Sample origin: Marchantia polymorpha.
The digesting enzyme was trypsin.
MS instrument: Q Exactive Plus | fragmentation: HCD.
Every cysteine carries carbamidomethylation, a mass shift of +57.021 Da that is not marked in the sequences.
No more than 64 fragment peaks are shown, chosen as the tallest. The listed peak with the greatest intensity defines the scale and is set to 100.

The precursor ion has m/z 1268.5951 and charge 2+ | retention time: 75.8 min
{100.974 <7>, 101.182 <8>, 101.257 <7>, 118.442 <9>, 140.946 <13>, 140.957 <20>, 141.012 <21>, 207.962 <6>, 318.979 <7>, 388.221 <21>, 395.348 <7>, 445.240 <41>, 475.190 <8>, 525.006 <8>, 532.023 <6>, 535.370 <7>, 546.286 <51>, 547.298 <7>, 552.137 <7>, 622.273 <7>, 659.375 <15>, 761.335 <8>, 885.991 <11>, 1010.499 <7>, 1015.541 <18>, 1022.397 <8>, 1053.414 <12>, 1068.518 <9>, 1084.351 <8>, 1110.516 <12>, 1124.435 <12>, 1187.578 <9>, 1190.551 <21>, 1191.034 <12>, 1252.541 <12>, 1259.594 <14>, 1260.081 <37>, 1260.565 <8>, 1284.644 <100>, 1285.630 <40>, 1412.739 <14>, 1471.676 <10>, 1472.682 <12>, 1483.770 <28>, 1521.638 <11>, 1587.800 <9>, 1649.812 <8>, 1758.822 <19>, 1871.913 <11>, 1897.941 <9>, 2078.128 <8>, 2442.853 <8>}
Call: GVCSNFLCDAKPGDEVQITGPSGK
Match probability: 99%
Alternatives: none
Modified residues: only the fixed ones
Calculated monoisotopic mass: 2535.1734 Da
Error: +0.9 ppm
Share of listed intensity explained: 59%
Cleavages seen: 13 of 23
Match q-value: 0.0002
Measured neutral mass: 2535.176 Da
Order not fixed by the main ion series: G1-V2, S4-F6, C8-D9, G13-D14, E15-Q17, P21-K24
Ion assignments: y4 (388.221), y5 (445.240), y6 (546.286), y7 (659.375), b14^2 (761.335), y10 (1015.541), b9 (1053.414), y21^2 (1110.516), b10 (1124.435), y12 (1187.578), y22^2 (1190.551), b11 (1252.541), p-H2O^2 (1259.594), p-NH3^2 (1260.081), y13 (1284.644), y14 (1412.739), y15 (1483.770), b14 (1521.638), y17 (1758.822), y18 (1871.913)